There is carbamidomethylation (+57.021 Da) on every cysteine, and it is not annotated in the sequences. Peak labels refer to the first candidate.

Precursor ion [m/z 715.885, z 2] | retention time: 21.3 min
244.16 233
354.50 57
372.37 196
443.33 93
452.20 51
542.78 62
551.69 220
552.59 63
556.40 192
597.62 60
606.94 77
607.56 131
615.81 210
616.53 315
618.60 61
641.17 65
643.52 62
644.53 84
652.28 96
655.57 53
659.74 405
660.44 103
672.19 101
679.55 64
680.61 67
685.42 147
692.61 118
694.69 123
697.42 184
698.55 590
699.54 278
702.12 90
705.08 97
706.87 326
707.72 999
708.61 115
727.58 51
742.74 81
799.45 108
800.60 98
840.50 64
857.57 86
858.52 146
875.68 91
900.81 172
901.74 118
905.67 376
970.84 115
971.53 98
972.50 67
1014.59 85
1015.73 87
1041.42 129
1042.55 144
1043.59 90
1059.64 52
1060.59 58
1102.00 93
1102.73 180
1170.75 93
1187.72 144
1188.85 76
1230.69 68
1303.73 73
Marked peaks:
ion	m/z
y2 +PK	244.16
y3 +K	372.37
y4 +A	443.33
y5 +L	556.40
y6 +W	742.74
y7 +G	799.45
y8 +T	900.81
y9 +N	1014.59
y10++ +S	551.69
y11 +E	1230.69
y12++ +S	659.74
b8	875.68
b10 +LA	1059.64
b11 +K	1187.72
y3-H2O	354.50
y11-H2O++	606.94
b8-H2O	857.57
b8-NH3	858.52
b9-NH3	971.53
b10-NH3	1042.55
b11-NH3	1170.75
precursor-H2O++	706.87
y8 13C	901.74
b9-NH3 13C	972.50
b10-NH3 13C	1043.59
b11 13C	1188.85
Peptide call: LSESNTGWLAKPK
Reliability: 99%
Modified residues: none; Calculated monoisotopic mass: 1429.7565 Da; Matched intensity: 38%; Bond coverage: 11 of 12; Protein match: COPII coat assembly protein SEC16 (SEC16, P48415); Residues: 1389-1401; Precursor neutral mass: 1429.755 Da; Stretches of unproven order: P12-K13

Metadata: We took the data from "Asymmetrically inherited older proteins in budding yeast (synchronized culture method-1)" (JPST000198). Sample: Saccharomyces cerevisiae. The study looks for older proteins that are asymmetrically kept by budding yeast mother cells during division. Cells were synchronized in G1 with alpha-factor mating pheromone, then grown through one cycle while newly made proteins were labelled with a stable isotope amino acid. Mother and daughter cells were then separated and analysed in three datasets, each split into fractions. Conditions of this sample: material: daughter cells; treatment: alpha-factor synchronization; time: one cell cycle after G1 release; fraction: fraction 23. Protease for the digest: trypsin. The instrument in this experiment was LTQ Orbitrap. Low-resolution MS/MS; allow 0.5 m/z on fragment masses.